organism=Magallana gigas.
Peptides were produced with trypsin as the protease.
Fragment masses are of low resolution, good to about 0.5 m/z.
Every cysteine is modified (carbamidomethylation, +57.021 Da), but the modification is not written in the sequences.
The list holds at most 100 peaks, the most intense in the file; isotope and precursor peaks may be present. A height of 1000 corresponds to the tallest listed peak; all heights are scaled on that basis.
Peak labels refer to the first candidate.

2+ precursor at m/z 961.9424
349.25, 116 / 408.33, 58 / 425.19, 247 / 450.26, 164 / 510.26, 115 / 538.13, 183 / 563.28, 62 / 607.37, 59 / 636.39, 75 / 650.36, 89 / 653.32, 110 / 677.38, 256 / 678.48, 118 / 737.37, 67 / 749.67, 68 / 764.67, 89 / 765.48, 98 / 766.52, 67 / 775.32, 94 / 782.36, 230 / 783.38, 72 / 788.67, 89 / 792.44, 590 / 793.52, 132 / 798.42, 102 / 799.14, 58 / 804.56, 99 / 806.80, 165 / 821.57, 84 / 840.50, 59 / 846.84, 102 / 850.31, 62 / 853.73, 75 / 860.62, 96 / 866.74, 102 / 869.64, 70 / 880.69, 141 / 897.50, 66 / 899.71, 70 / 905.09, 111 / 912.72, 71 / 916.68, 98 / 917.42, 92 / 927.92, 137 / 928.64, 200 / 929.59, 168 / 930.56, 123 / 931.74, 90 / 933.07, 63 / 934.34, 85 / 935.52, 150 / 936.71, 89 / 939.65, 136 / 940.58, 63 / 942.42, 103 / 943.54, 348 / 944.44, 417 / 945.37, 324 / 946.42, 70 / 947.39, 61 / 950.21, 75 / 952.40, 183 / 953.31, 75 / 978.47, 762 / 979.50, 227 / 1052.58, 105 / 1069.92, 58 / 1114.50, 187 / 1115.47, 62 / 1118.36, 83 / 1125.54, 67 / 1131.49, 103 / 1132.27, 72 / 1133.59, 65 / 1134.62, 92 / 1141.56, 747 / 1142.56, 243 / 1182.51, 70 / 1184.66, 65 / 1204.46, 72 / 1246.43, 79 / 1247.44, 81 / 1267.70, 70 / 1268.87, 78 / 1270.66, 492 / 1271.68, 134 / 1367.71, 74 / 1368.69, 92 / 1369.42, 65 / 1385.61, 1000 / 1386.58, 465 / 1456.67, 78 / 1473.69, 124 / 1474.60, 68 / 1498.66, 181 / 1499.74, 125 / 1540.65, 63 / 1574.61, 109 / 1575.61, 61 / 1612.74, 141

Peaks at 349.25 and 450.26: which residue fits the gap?
The residue mass of threonine (T) is 101.05, which matches the gap of 101.01.

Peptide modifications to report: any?
No reportable modification.

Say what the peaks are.
349.25 y3+ | 425.19 b3+ | 450.26 y4+ | 510.26 a4+ | 538.13 b4+ | 563.28 y5+ | 653.32 b5+ | 677.38 y6+ | 678.48 y6+ 13C | 782.36 b6+ | 783.38 b6+ 13C | 792.44 y7+ | 793.52 y7+ 13C | 806.80 y13++ | 880.69 y14++ | 917.42 a7+ | 978.47 y8+ | 979.50 y8+ 13C | 1114.50 b8-NH3+ | 1115.47 b8-NH3+ 13C | 1131.49 b8+ | 1141.56 y9+ | 1142.56 y9+ 13C | 1246.43 b9+ | 1270.66 y10+ | 1271.68 y10+ 13C | 1367.71 y11-H2O+ | 1385.61 y11+ | 1386.58 y11+ 13C | 1456.67 b11-NH3+ | 1473.69 b11+ | 1474.60 b11+ 13C | 1498.66 y12+ | 1499.74 y12+ 13C | 1574.61 b12+ | 1575.61 b12+ 13C | 1612.74 y13+

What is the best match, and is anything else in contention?
1. YFNIDEYWDNLTTTK [0.99]

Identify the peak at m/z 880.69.
The ion at m/z 880.69 is y14++, corresponding to the last 14 residues (FNIDEYWDNLTTTK), charge 2+.

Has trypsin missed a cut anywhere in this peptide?
None.

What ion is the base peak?
It is y11+ at m/z 1385.61: the last 11 residues (DEYWDNLTTTK), charge 1+.